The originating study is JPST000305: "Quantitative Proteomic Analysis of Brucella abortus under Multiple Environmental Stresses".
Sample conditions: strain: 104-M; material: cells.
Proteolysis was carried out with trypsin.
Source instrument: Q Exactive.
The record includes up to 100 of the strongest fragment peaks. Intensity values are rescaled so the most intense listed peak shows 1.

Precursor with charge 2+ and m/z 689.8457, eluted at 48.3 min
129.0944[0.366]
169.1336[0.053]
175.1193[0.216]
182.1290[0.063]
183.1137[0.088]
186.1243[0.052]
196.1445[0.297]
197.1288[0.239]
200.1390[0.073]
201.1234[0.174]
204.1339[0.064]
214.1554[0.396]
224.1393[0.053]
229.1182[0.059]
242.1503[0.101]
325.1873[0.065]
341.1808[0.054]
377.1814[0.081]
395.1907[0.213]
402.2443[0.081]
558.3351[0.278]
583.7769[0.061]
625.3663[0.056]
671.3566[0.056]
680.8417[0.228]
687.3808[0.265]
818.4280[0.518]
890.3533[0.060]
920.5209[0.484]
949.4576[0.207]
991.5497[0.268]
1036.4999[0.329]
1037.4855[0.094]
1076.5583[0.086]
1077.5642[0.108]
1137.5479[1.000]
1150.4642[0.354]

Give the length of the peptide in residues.
Number of residues: 12.

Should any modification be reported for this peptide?
No, none.

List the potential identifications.
QITSMMEGVVQR
Posterior probability: 99%

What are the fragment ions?
y1 (175.1193), y3 (402.2443), y5 (558.3351), y6 (687.3808), y7 (818.4280), y8 (949.4576), y9 (1036.4999), y10 (1137.5479), b2 (242.1503), b2-H2O (224.1393), b3-H2O (325.1873), a2 (214.1554), p-H2O++ (680.8417)

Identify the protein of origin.
Penicillin-binding protein 1A (BruAb1_0926, Q57DJ4), residues 655 to 666.

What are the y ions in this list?
y1, y3, y5, y6, y7, y8, y9 and y10.